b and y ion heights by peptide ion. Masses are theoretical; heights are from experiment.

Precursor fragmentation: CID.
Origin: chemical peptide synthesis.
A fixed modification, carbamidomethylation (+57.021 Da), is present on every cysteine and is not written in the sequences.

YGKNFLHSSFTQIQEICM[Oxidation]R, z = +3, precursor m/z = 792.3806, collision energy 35
298.138 4 y4^2
322.154 1 y2
349.187 1 b3
362.659 1 y5^2
430.724 2 b7^2
463.230 4 b4
474.240 5 b8^2
482.185 16 y3
483.231 6 y7^2
517.756 7 b9^2
547.260 5 y8^2
591.291 10 b10^2
595.269 17 y4
597.784 4 y9^2
610.298 8 b5
641.814 14 b11^2
671.318 8 y10^2
705.844 35 b12^2
723.382 21 b6
724.312 36 y5
758.350 21 y12^2
762.386 100 b13^2
826.415 28 b14^2
826.880 28 y13^2
852.370 45 y6
860.441 15 b7
883.422 8 y14^2
947.473 28 b8
947.478 28 b16^2
956.956 9 y15^2
965.454 22 y7
1013.977 7 y16^2
1034.505 6 b9
1078.025 6 y17^2
1093.513 11 y8
1101.011 8 b18^2
1106.536 4 y18^2
1181.574 8 b10
1194.561 6 y9
1282.621 5 b11
1341.629 2 y10
1410.680 4 b12
1428.661 3 y11
1515.693 2 y12
1523.764 3 b13

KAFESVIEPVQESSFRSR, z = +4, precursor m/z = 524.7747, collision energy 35
174.108 1 b3^2
175.119 1 y1
189.112 1 y4^3
200.139 1 b2
218.122 1 y5^3
238.629 1 b4^2
247.133 1 y6^3
262.151 1 y2
282.145 1 b5^2
283.164 1 y4^2
290.147 1 y7^3
326.680 1 y5^2
331.679 5 b6^2
332.833 1 y8^3
347.208 1 b3
365.856 2 y9^3
370.196 3 y6^2
388.221 19 b7^2
398.207 82 y10^3
418.252 1 y3
434.717 3 y7^2
441.221 13 y11^3
452.742 40 b8^2
476.250 4 b4
478.916 58 y12^3
498.746 12 y8^2
501.269 4 b9^2
511.939 4 y13^3
548.281 3 y9^2
550.803 2 b10^2
563.282 8 b5
565.320 2 y4
583.964 1 y15^3
596.807 100 y10^2
612.316 1 b16^3
614.832 3 b11^2
641.327 2 b17^3
652.353 8 y5
661.328 59 y11^2
662.351 67 b6
679.354 1 b12^2
717.870 48 y12^2
722.870 5 b13^2
739.385 1 y6
766.386 1 b14^2
767.405 1 y13^2
775.435 14 b7
875.442 1 y15^2
904.477 13 b8
984.495 1 y17^2
996.486 1 y8
1100.599 1 b10
1192.607 1 y10

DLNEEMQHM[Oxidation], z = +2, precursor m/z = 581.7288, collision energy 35
166.053 1 y1
229.118 17 b2
281.609 1 y4^2
303.112 33 y2
343.161 11 b3
346.131 1 y5^2
410.652 2 y6^2
431.171 23 y3
467.673 100 y7^2
472.204 25 b4
499.206 6 b8^2
524.215 7 y8^2
562.211 65 y4
601.246 26 b5
691.254 67 y5
732.287 24 b6
820.296 43 y6
860.345 18 b7
934.339 62 y7
997.404 12 b8
1047.423 1 y8

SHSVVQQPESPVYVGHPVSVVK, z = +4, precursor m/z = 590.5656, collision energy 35
173.128 1 y3^2
216.644 1 y4^2
225.098 1 b2
246.181 1 y2
255.637 1 b5^2
255.825 1 y7^3
266.179 1 y5^2
307.855 1 y9^3
312.130 1 b3
319.666 7 b6^2
345.250 1 y3
383.235 1 y7^2
383.696 20 b7^2
395.233 1 y11^3
411.199 2 b4
427.584 3 y12^3
432.222 1 b8^2
432.282 1 y4
456.594 2 y13^3
461.279 1 y9^2
496.743 3 b9^2
499.608 1 y14^3
510.267 8 b5
531.350 1 y5
540.259 3 b10^2
542.811 1 y10^2
574.646 3 y16^3
577.953 4 b16^3
610.304 1 b17^3
628.403 1 y6
638.320 6 b12^2
638.326 6 b6
640.872 9 y12^2
650.355 2 y18^3
672.338 1 b19^3
683.377 1 y19^3
684.388 6 y13^2
705.360 1 b20^3
712.388 1 y20^3
719.852 1 b13^2
738.383 1 b21^3
748.909 5 y14^2
765.462 1 y7
766.384 12 b7
769.386 1 b14^2
797.435 100 y15^2
797.897 100 b15^2
822.483 1 y8
861.465 5 y16^2
914.952 1 b17^2
921.552 1 y9
925.494 1 y17^2
964.487 1 b18^2
992.480 1 b9
1024.562 1 y19^2
1057.537 1 b20^2
1068.078 1 y20^2
1079.512 1 b10
1084.615 1 y10
1183.683 1 y11
1280.736 1 y12

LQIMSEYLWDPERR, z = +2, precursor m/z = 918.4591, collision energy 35
331.220 10 y2
355.234 3 b3
460.263 7 y3
557.315 100 y4
567.788 3 y8^2
573.307 4 b5
632.309 7 y9^2
675.826 6 y10^2
702.349 11 b6
741.346 5 y11^2
797.888 15 y12^2
831.403 7 b13^2
858.422 9 y6
861.917 16 y13^2
865.412 33 b7
978.496 24 b8
1134.569 13 y8
1164.576 9 b9
1263.612 8 y9
1279.603 23 b10
1350.644 5 y10
1376.656 1 b11
1505.698 1 b12
1661.799 7 b13

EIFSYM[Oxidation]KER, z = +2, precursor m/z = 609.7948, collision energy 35
175.119 2 y1
243.134 8 b2
290.150 1 y4^2
304.162 7 y2
371.681 2 y5^2
390.202 2 b3
415.197 11 y6^2
432.257 9 y3
458.218 1 b7^2
477.234 2 b4
488.731 100 y7^2
522.739 1 b8^2
545.273 24 y8^2
579.292 21 y4
640.298 1 b5
742.355 18 y5
787.333 2 b6
829.387 38 y6
915.428 2 b7
976.456 38 y7
1044.471 6 b8
1089.540 1 y8

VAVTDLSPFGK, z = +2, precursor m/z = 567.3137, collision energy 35
171.113 9 b2
204.134 2 y2
268.147 1 y5^2
270.181 16 b3
351.203 2 y3
371.229 11 b4
382.203 1 y7^2
432.727 1 y8^2
448.255 44 y4
482.261 58 y9^2
486.256 17 b5
517.779 3 y10^2
535.287 51 y5
599.340 24 b6
648.372 31 y6
686.372 16 b7
763.398 48 y7
783.425 1 b8
864.446 100 y8
930.493 6 b9
963.515 69 y9
987.515 2 b10
1034.552 8 y10

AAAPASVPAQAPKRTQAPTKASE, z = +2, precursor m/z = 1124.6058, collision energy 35
311.171 1 b4
382.208 6 b5
434.225 3 y4
469.241 2 b6
535.272 1 y5
568.309 4 b7
632.325 14 y6
657.362 1 y12^2
658.875 1 b14^2
665.362 1 b8
692.881 1 y13^2
703.362 5 y7
709.399 1 b15^2
736.399 1 b9
756.910 1 y14^2
773.428 1 b16^2
808.947 1 b17^2
831.421 1 y8
840.955 36 y16^2
857.473 1 b18^2
864.457 1 b10
890.489 7 y17^2
907.997 1 b19^2
932.468 4 y9
934.005 8 y18^2
935.495 4 b11
969.524 1 y19^2
972.045 20 b20^2
1007.563 17 b21^2
1018.050 72 y20^2
1032.547 2 b12
1051.079 11 b22^2
1053.569 24 y21^2
1088.569 10 y10
1160.642 1 b13
1216.664 1 y11
1313.717 39 y12
1316.743 5 b14
1384.754 20 y13
1417.791 2 b15
1512.813 4 y14
1545.850 10 b16
1583.850 4 y15
1616.887 27 b17
1680.903 100 y16
1713.939 1 b18
1779.971 4 y17
1814.987 1 b19
1867.003 3 y18
1938.040 1 y19
1943.082 1 b20

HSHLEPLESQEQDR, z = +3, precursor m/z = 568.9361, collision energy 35
175.119 2 y1
225.098 1 b2
238.124 1 b4^2
274.127 1 y4^2
290.146 4 y2
302.646 10 b5^2
338.156 3 y5^2
351.172 19 b6^2
362.157 3 b3
381.672 9 y6^2
407.714 13 b7^2
418.204 9 y3
446.194 4 y7^2
472.235 30 b8^2
475.241 4 b4
515.751 16 b9^2
547.247 25 y4
551.262 100 y9^2
579.781 4 b10^2
604.284 53 b5
615.784 2 y10^2
644.302 13 b11^2
672.326 3 y11^2
675.306 14 y5
701.337 1 b6
708.331 5 b12^2
740.855 1 y12^2
762.338 29 y6
784.371 1 y13^2
814.421 9 b7
891.380 15 y7
943.463 8 b8
1004.464 1 y8
1030.495 1 b9
1101.517 4 y9
1158.554 1 b10
1230.560 1 y10
1343.644 1 y11

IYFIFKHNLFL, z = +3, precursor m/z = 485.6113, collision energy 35
277.155 18 b2
279.170 6 y2
322.182 1 y5^2
386.229 1 y6^2
392.254 1 y3
406.739 1 b6^2
424.223 2 b3
459.763 2 y7^2
475.268 1 b7^2
506.297 1 y4
516.305 5 y8^2
532.290 2 b8^2
537.307 1 b4
643.356 1 y5
662.366 28 b10^2
671.371 100 y10^2
684.376 1 b5
771.451 1 y6
812.471 1 b6
918.520 2 y7
949.529 1 b7
1031.604 1 y8
1063.572 1 b8